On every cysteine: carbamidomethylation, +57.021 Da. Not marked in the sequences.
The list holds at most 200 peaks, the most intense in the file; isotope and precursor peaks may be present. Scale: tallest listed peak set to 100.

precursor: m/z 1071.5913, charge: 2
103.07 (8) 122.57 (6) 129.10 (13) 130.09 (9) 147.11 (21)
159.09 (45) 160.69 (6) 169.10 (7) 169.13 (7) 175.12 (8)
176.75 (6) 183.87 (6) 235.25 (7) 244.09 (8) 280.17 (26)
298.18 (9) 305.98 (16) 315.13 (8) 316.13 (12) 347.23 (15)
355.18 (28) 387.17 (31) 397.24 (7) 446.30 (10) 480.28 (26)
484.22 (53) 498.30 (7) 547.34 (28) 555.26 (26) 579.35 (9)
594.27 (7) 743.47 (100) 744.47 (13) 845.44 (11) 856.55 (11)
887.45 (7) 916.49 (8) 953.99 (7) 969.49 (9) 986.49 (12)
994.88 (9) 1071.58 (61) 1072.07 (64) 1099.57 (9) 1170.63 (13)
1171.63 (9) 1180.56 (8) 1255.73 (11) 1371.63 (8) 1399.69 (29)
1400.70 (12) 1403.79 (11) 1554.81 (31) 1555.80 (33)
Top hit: [+26.0157]-AAWEAGKFGNEVIPVTVTVK 90%
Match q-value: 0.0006 | From protein: Acetyl-CoA acetyltransferase, mitochondrial (ACAT1, P24752) | Protein positions: 224-243 | Organism: Homo sapiens | Order not shown by the fragments: A1-A2, G6-F8, G9-E11, P14-V15, T18-V19
Assigned peaks: y(1) = 147.11, y(3) = 347.23, y(4) = 446.30, y(5) = 547.34, y(7) = 743.47, y(8) = 856.55, y(12) = 1255.73, b(2) = 169.10, b(3) = 355.18, b(4) = 484.22, b(5) = 555.26, b(8) = 887.45, b(11) 2+ = 594.27, b(13) = 1399.69, y(1)-H2O = 129.10, y(1)-NH3 = 130.09, precursor 2+ = 1071.58, int NE = 244.09, int PVT-H2O = 280.17, int PVT = 298.18, int WE = 316.13, int AWE = 387.17, int PVTV = 397.24, int PVTVT = 498.30, W immonium = 159.09, y(7) 13C = 744.47

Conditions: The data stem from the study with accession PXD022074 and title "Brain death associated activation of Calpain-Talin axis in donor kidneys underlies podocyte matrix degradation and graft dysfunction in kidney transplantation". Biological source: Homo sapiens. Recorded for this sample: run type: fraction series; material: kidney cortex biopsy, pooled; fraction: gel slice 15. Protein digestion was performed with trypsin. Data were collected on Q Exactive HF.